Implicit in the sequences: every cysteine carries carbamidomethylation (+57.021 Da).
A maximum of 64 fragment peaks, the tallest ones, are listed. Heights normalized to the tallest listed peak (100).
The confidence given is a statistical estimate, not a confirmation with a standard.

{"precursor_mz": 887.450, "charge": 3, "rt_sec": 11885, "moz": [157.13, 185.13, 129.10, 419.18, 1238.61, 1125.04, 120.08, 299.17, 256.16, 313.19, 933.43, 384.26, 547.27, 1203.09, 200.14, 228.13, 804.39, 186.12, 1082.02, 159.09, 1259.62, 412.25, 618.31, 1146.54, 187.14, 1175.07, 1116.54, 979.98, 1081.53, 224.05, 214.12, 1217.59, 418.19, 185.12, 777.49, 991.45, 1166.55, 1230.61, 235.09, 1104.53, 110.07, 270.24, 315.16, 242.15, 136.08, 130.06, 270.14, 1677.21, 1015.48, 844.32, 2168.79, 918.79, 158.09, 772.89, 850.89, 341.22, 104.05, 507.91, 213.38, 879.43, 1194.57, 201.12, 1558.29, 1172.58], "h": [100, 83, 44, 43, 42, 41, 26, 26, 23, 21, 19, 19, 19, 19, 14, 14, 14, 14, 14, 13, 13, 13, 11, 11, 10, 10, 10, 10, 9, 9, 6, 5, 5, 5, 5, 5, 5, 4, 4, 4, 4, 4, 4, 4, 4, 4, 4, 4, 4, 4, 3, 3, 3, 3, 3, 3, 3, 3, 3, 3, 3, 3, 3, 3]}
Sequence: AIAGVSGFGYDHLILNVEWAKPSTN[+0.9840], probability 99%
PTMs: deamidation on N25
Calculated monoisotopic mass: 2659.3282 Da
Intensity explained: 75%
Backbone bonds with an ion: 13 of 24
From protein: Eukaryotic translation initiation factor 3 subunit G (EIF3G, O75821)
Taxon: Homo sapiens
Neutral mass: 2659.328 Da
Order taken from the database: A1-I2, G7-I14, N16-V17, P22-S23, T24-N25
Marked peaks:
110.07 imm H
120.08 imm F
136.08 imm Y
157.13 a2
159.09 imm W
185.13 b2
186.12 NV-28 internal
200.14 AK internal
214.12 NV internal
228.13 LN internal
235.09 y2
242.15 IAG internal
256.16 b3
313.19 b4
315.16 AGVS internal
341.22 ILN internal
384.26 a5
412.25 b5
419.18 y4
547.27 y5
618.31 y6
804.39 y7
933.43 y8
1081.53 y19^2
1082.02 y19^2+i
1116.54 y20-17^2
1125.04 y20^2
1146.54 y10
1194.57 y22-17^2
1203.09 y22^2
1238.61 y23^2
1259.62 y11

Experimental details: Taxon: Homo sapiens. Sample conditions: strain: K562; material: nuclei; treatment: none (non-crosslinked control); extract: serial poly(A) RNA interactome capture; method: nanoLC-MS/MS Q Exactive Plus, data-dependent; fraction: strong anion exchange pH 5. Peptide fragmentation: HCD.